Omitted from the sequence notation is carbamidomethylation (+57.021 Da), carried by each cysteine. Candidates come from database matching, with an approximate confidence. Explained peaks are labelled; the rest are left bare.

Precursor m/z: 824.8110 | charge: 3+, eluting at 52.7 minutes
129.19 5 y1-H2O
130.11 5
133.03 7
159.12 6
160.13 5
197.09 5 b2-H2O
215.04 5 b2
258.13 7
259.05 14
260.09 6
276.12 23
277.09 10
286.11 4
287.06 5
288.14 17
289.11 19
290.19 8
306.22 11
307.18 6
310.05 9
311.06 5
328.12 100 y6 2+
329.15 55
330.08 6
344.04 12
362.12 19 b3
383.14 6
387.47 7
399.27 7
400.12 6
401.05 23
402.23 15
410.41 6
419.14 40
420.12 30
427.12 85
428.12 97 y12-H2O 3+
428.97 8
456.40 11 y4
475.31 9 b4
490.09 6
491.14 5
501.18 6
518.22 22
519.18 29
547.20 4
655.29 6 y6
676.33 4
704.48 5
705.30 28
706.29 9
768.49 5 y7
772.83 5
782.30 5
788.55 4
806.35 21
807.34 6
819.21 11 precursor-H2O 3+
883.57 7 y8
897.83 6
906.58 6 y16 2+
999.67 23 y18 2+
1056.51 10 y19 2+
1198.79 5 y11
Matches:
1. (+42.01)-ATFISVQQKKTSEVDLAKPLVK | 90%
Theoretical neutral mass: 2471.3999 Da
Mass error: +4.5 ppm
Bonds covered: 9 of 21
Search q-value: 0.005
Precursor neutral mass: 2471.411 Da
Order not shown by the fragments: A1-T2, S5-V6, Q7-T11, S12-V14, A17-K18, P19-K22

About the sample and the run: organism=Sus scrofa domesticus. Experimental condition: strain: Duroc; material: seminal plasma extracellular vesicles; method: nano-LC C18, Orbitrap Fusion Lumos, positive mode, data-dependent acquisition. Enzyme: trypsin. MS2 fragmentation method: HCD. Fragment m/z values are accurate only to about 0.5.